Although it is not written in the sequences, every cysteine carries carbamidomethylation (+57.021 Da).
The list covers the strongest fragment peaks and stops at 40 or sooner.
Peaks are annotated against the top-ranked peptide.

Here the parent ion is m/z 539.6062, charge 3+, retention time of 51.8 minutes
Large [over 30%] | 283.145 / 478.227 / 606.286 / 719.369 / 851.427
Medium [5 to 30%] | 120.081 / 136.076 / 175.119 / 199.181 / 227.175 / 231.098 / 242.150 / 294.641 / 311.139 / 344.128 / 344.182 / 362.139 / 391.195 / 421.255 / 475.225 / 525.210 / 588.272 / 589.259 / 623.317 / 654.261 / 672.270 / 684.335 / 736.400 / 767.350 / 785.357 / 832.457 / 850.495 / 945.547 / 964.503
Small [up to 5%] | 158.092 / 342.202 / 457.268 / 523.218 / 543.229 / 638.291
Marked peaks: 120.081 -> imm(F), 136.076 -> imm(Y), 158.092 -> y1-NH3, 175.119 -> y1, 199.181 -> int II-CO, 227.175 -> int II, 231.098 -> int TE, 242.150 -> int IQ, 283.145 -> a2, 294.641 -> y5-H2O(2+), 311.139 -> b2, 344.128 -> int MTE-H2O, 344.182 -> int TEI, 362.139 -> int MTE, 391.195 -> y3, 457.268 -> int TEII, 475.225 -> int MTEI, 478.227 -> y4, 543.229 -> b4, 588.272 -> y5-H2O, 589.259 -> y5-NH3, 606.286 -> y5, 654.261 -> b5-H2O, 672.270 -> b5, 719.369 -> y6, 767.350 -> b6-H2O, 785.357 -> b6, 832.457 -> y7, 945.547 -> y8
Peptide: FYMTEIIIQSSER
Chance of being right: 0.99
Mods: none
Theoretical neutral mass: 1615.7916 Da
Error: +3.2 ppm
Bond coverage: 9 of 12
Observed mass: 1615.797 Da
Residues the ladder does not order: F1-Y2, M3-T4, S11-E12

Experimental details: The analysed material came from Homo sapiens. Digestion enzyme: trypsin. Fragmentation was carried out by HCD.